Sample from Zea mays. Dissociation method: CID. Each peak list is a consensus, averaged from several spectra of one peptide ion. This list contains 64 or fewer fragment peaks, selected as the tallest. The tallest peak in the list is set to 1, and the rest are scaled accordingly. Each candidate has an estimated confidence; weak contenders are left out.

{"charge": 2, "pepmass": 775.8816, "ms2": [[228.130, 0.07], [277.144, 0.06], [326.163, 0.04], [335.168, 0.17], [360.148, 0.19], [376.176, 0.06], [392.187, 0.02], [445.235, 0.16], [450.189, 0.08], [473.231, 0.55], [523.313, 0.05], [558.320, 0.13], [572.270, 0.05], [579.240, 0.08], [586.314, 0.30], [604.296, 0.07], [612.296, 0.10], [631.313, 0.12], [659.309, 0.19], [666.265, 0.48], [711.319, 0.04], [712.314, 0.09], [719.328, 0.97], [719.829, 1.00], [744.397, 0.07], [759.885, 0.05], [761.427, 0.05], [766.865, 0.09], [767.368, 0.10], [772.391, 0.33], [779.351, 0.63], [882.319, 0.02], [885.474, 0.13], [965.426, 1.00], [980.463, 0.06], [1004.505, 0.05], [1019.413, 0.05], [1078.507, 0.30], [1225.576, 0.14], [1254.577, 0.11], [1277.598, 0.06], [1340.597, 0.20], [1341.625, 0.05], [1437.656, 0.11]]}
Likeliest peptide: IPDFLWISEDGMK - 99%
Modifications: none | Theoretical neutral mass: 1549.7487 Da | Explained intensity: 86% | Order not fixed by the main ion series: G11-K13
Assigned peaks: 335.168 y3+; 450.189 y4+; 579.240 y5+; 666.265 y6+; 779.351 y7+; 965.426 y8+; 1078.507 y9+; 1225.576 y10+; 1340.597 y11+; 1437.656 y12+; 719.328 y12++; 326.163 b3+; 473.231 b4+; 586.314 b5+; 772.391 b6+; 885.474 b7+; 445.235 a4+; 558.320 a5+; 744.397 a6+; 766.865 parent-H2O++; 360.148 int. PDF; 376.176 int. DFL; 659.309 int. PDFLW; 719.829 y12++ isotope; 767.368 parent-H2O++ isotope